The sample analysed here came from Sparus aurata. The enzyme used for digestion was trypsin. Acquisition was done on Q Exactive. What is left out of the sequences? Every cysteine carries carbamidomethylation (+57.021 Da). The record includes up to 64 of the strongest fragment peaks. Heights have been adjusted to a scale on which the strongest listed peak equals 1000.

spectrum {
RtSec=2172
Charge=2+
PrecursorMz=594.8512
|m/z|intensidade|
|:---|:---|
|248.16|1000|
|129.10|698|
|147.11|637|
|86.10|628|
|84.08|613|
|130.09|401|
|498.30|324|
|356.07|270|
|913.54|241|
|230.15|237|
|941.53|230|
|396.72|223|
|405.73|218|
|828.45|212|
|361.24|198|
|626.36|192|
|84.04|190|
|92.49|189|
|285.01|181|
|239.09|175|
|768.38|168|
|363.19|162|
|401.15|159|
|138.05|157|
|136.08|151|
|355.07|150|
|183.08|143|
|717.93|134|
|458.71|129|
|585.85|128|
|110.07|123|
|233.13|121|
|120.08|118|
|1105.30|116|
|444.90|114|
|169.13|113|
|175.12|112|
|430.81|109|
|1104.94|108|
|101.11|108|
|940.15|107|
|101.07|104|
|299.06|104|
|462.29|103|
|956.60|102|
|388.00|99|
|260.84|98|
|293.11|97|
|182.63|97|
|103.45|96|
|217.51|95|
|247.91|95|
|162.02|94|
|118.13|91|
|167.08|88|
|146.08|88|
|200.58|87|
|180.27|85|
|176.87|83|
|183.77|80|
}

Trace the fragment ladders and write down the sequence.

Converting the precursor at m/z 594.8512 (2+) to neutral mass gives 1187.688 Da.

y series from the C-terminal end, starting value H2O + H+ (19.018):
y1 147.11: +128.09 = K
y2 248.16: +101.05 = T
y3 361.24: +113.08 = L/I
y4 462.29: +101.05 = T
Interval from the last y ion to the full peptide (MH+): 726.41 = a stretch that the mass alone does not identify

The b-ion series, read from the N-terminus, with a start of 1.007 (one proton):
b 498.30: +497.29 = a stretch that the mass alone does not identify
b 626.36: +128.06 = Q
b 828.45: +202.09 = a gap that fits A + M, or T + T (order open)
b 941.53: +113.08 = L/I
Difference between MH+ less water and the last b ion: 229.15 = a gap that fits K + T (order open)

Between the cleavages of b 626.36 and y 462.29, by the precursor mass: 101.05 = T

Partial sequence: <gap 497.29>QTTLTK. L stands for leucine or isoleucine, which have the same mass.

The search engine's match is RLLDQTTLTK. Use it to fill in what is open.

497.29 = RLLD (calculated 497.296)
The peptide's calculated mass is 1187.687 Da.

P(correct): 0.99
Explained peaks:
84.04: Q-NH3 immonium
84.08: K-NH3 immonium
86.10: L/I immonium
101.07: Q immonium
101.11: K immonium
129.10: y1-H2O
130.09: y1-NH3
147.11: y1
230.15: y2-H2O
248.16: y2
361.24: y3
405.73: b7-H2O(2+)
462.29: y4
498.30: b4
585.85: p-H2O(2+)
626.36: b5
828.45: b7
913.54: a8
941.53: b8